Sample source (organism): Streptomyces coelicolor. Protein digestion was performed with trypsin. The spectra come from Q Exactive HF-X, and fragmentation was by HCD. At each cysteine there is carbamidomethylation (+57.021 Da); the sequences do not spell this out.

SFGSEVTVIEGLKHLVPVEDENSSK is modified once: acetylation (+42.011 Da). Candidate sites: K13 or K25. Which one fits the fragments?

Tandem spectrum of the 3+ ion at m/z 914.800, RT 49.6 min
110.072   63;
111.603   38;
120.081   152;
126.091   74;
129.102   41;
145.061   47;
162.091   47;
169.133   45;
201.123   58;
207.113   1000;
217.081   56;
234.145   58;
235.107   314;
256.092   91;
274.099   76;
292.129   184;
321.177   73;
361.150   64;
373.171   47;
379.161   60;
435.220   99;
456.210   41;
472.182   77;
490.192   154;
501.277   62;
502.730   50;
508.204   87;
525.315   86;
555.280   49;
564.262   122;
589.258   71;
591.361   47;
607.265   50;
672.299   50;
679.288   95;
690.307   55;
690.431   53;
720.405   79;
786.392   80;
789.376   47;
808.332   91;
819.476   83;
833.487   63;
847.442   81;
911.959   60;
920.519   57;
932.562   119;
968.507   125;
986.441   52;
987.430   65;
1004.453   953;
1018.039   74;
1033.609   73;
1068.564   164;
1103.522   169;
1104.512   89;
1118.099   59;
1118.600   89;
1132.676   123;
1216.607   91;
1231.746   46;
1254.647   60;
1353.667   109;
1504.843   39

Localized to K13: SFGSEVTVIEGLK[Acetyl]HLVPVEDENSSK. The modification must be on K13, not on K25, to fit y9 at 1004.453, y10 at 1103.522 and y12 at 1353.667.

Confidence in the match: very strong, 99%
Fragment matches:
- immonium H, 110.072
- immonium F, 120.081
- immonium K(ac)-17, 126.091
- y1-18, 129.102
- internal-GS, 145.061
- internal-VT, 201.123
- a2, 207.113
- internal-SE, 217.081
- y2, 234.145
- b2, 235.107
- b3, 292.129
- y3, 321.177
- b4-18, 361.150
- internal-GSEV, 373.171
- b4, 379.161
- y4, 435.220
- b5-18, 490.192
- y9^2+, 502.730
- b5, 508.204
- y5, 564.262
- b6-18, 589.258
- y6, 679.288
- b7-18, 690.307
- b8-18, 789.376
- y7, 808.332
- y15^2+, 847.442
- y16^2+, 911.959
- y17^2+, 968.507
- y9-18, 986.441
- y9-17, 987.430
- y9, 1004.453
- y18^2+, 1018.039
- y19^2+, 1068.564
- y10, 1103.522
- y20^2+, 1118.099
- y20^2+ iso1, 1118.600
- y11, 1216.607
- y23^2+, 1254.647
- y12, 1353.667